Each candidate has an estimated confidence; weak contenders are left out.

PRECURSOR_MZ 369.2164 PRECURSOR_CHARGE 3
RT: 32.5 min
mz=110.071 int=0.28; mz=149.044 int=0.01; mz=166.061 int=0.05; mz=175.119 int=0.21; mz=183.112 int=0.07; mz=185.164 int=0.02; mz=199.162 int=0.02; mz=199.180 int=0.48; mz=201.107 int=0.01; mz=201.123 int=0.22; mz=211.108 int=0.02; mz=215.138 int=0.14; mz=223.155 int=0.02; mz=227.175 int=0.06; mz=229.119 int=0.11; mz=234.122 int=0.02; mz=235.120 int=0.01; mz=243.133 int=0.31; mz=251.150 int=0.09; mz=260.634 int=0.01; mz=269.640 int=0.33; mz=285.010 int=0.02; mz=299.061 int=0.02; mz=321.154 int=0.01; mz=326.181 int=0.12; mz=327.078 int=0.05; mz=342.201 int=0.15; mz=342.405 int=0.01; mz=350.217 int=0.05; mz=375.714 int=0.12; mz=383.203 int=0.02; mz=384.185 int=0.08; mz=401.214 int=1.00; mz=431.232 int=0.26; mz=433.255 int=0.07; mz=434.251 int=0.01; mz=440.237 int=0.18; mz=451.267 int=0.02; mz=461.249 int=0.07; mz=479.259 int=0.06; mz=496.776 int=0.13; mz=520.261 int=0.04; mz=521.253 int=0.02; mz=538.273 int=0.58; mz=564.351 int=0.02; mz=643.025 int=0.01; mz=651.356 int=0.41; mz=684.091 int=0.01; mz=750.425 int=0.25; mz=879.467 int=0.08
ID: IIEVIHPER
Confidence: 0.99
Could also be: none
Mods: none | Molecular formula: C50H84N14O14 | Calculated monoisotopic mass: 1104.6291 Da | Error: -1.6 ppm | Matched intensity: 92% | Protein match: Lebercilin-like protein (LCA5L, O95447) | Protein's organism: Homo sapiens | Precursor neutral mass: 1104.627 Da
Annotated peaks: 110.07 Imm-H | 175.12 y1 | 199.18 a2 | 201.12 int(EV-CO) | 211.11 int(EV-H2O) | 215.14 int(IE-CO) | 223.16 int(IH-CO) | 227.18 b2 | 229.12 int(EV) | 235.12 int(HP) | 243.13 int(IE) | 251.15 int(IH) | 260.63 y4-H2O 2+ | 269.64 y4 2+ | 326.18 y5 2+ | 342.20 int(IEV) | 350.22 int(VIH) | 375.71 y6 2+ | 383.20 y3-H2O | 384.19 y3-NH3 | 401.21 y3 | 431.23 y7-H2O 2+ | 440.24 y7 2+ | 479.26 int(EVIH) | 496.78 y8 2+ | 520.26 y4-H2O | 538.27 y4 | 651.36 y5 | 750.43 y6 | 879.47 y7

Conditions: This one is from Homo sapiens. The sample was digested using trypsin. Fragmentation was done with HCD.